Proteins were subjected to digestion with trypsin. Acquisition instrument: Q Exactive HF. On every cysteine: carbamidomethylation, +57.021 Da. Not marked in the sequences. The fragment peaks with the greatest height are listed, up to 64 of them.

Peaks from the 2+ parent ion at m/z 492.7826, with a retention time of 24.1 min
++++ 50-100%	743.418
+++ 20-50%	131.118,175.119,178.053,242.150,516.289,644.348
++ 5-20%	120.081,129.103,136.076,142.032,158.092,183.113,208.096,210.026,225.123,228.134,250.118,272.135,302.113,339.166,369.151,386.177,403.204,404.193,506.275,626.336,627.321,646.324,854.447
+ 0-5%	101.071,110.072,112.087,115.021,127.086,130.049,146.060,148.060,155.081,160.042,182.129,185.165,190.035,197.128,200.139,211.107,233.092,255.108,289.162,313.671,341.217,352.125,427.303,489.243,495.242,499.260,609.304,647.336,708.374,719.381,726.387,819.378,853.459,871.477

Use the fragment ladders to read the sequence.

The precursor at m/z 492.7826, charge 2+, has a neutral mass of 983.551 Da.

Reading the y ions from the C-terminus, with water plus a proton (19.018) as the start:
y1 175.119: +156.101 = R
y2 289.162: +114.043 = N
y3 403.204: +114.042 = N
y4 516.289: +113.085 = L/I
y5 644.348: +128.059 = Q
y6 743.418: +99.070 = V
y7 871.477: +128.059 = Q
The last y ion falls 113.08 short of MH+, which corresponds to L/I

b series, read from the N-terminus, beginning at a proton (1.007):
b2 242.150: +241.143 = possibly L/I + Q (order not shown)
b3 341.217: +99.067 = V

The sequence assigned to this spectrum is LQVQLNNR, and its computed mass is 983.551 Da. Telling L from I takes more than these masses.

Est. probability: 99%
Annotation:
m/z 743.418: y6
m/z 644.348: y5
m/z 242.150: b2
m/z 516.289: y4
m/z 175.119: y1
m/z 225.123: b2-NH3
m/z 627.321: y5-NH3
m/z 228.134: int. QV
m/z 403.204: y3
m/z 854.447: y7-NH3
m/z 386.177: y3-NH3
m/z 158.092: y1-NH3
m/z 272.135: y2-NH3
m/z 101.071: imm Q
m/z 499.260: y4-NH3
m/z 871.477: y7
m/z 200.139: int. QV-CO
m/z 289.162: y2
m/z 341.217: b3
m/z 726.387: y6-NH3
m/z 112.087: imm R-NH3